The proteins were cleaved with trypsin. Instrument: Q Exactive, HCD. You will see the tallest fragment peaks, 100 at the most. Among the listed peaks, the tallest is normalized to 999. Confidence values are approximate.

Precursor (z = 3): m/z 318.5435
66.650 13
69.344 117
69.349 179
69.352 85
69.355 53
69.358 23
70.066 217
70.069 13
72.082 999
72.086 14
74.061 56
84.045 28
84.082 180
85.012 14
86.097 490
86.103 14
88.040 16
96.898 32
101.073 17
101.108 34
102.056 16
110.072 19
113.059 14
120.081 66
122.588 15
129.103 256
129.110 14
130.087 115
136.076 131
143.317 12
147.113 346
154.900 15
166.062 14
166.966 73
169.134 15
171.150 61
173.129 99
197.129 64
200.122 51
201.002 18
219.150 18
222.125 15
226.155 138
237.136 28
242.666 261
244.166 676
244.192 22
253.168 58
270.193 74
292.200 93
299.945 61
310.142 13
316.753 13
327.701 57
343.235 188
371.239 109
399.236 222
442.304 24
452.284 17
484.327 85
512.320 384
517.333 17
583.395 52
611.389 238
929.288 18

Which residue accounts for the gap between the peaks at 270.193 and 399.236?
The two peaks differ by 129.043; this matches glutamate (E), residue mass 129.043.

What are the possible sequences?
LRELVVPK (prob. 99%)

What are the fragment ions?
imm(V) (72.082), y2 (244.166), imm(L/I) (86.097), b4 (512.320), y1 (147.113), y1-H2O (129.103), b5 (611.389), b3 (399.236), imm(P) (70.066), y3 (343.235), imm(K-NH3) (84.082), y2-H2O (226.155), y1-NH3 (130.087), a3 (371.239), a4 (484.327), b2 (270.193), internal VP (197.129), b2-NH3 (253.168), y1(2+) (74.061), a5 (583.395), b3(2+) (200.122), imm(K) (101.108), imm(E-H2O) (84.045), y4 (442.304), imm(E) (102.056), internal VP-CO (169.134), y2(2+) (122.588)

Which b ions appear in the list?
b2, b3, b4 and b5.